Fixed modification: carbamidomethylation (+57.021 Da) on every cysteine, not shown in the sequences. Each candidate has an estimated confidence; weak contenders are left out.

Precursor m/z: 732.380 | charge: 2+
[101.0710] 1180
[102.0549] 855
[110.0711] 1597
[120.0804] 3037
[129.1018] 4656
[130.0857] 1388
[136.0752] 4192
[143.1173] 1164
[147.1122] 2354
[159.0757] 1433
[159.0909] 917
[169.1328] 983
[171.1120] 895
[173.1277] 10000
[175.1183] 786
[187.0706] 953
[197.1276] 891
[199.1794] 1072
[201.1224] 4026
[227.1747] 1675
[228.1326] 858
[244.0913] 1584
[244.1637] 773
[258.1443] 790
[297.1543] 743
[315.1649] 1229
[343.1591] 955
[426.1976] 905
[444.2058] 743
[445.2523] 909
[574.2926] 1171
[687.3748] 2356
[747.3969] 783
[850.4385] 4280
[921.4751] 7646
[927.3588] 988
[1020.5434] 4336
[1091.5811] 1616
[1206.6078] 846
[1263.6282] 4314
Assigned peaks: {"y4": 445.25, "y5": 574.29, "y6": 687.37, "y7": 850.44, "y8": 921.48, "y9": 1020.54, "y10": 1091.58, "y11": 1206.61, "y12": 1263.63, "b2": 201.12, "b3": 258.14, "b5": 444.21, "b5-H2O": 426.20, "a2": 173.13, "int. AV-CO": 143.12, "int. DA-CO": 159.08, "int. AV": 171.11, "int. DA": 187.07, "int. GDA": 244.09, "int. VGDA": 343.16, "immonium Q": 101.07, "immonium E": 102.05, "immonium Y": 136.08}
Sequence: TVGDAVAYIERAQA (very high)
Modifications: none | Molecular formula: C63H102N18O22 | Monoisotopic mass: 1462.7416 Da | Intensity explained: 70% | Cleavages seen: 9 of 13 | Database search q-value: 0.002 | Neutral mass: 1462.745 Da | Order not shown by the fragments: T1-V2, R11-A14

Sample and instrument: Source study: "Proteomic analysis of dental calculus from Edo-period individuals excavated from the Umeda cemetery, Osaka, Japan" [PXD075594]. Palaeoproteomic analysis of dental calculus from premodern commoners buried in an urban cemetery, used to identify dietary proteins and assess the accessibility of food items. Calculus from each individual was extracted separately, and EDTA and pellet fractions were analysed by LC-MS/MS alongside bone collagen stable isotope analysis. Conditions of this sample: organism: Homo sapiens; material: dental calculus (archaeological). The sample was digested using trypsin. Note that the data were acquired on Q Exactive Plus with HCD fragmentation.